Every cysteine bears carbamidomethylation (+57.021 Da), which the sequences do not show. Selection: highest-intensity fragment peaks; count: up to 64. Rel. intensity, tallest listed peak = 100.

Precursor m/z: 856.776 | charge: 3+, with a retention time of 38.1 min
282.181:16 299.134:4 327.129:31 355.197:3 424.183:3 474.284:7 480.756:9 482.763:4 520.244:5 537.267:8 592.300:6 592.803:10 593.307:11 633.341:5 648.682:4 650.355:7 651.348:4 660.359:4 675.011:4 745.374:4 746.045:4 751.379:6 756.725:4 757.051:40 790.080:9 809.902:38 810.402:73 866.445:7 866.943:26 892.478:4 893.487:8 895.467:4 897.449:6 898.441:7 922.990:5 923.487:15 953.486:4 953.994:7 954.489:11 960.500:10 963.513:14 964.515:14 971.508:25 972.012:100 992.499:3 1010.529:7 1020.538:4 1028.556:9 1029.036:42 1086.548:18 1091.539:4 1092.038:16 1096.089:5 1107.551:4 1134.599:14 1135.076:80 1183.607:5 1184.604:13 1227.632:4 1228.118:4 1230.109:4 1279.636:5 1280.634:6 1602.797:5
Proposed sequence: LSVPDN(deam)PIIPFIEGDGTGRDIWR
Conf.: 65%
Other candidates: none of these [35%]
Peaks accounted for:
282.181: b3-H2O
474.284: y3
480.756: y8^2
757.051: y20^3
809.902: y14^2
810.402: y14^2 isotope
866.445: y15^2
922.990: y16^2
960.500: y8
971.508: y17^2
1029.036: y18^2
1086.548: y19^2
1135.076: y20^2
1184.604: y21^2
1228.118: y22^2

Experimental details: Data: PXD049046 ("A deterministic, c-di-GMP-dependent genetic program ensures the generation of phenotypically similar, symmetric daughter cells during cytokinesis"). The biological source of the sample is Myxococcus xanthus. The sample: material: cells; treatment: biotin 100 µM and cephalexin 35 µg/ml; time: 4 h; medium: 1% CTT liquid medium; extract: streptavidin enrichment of biotinylated proteins, on-bead tryptic digest. Digestion was done with trypsin. Acquired on Orbitrap Exploris 480 with HCD.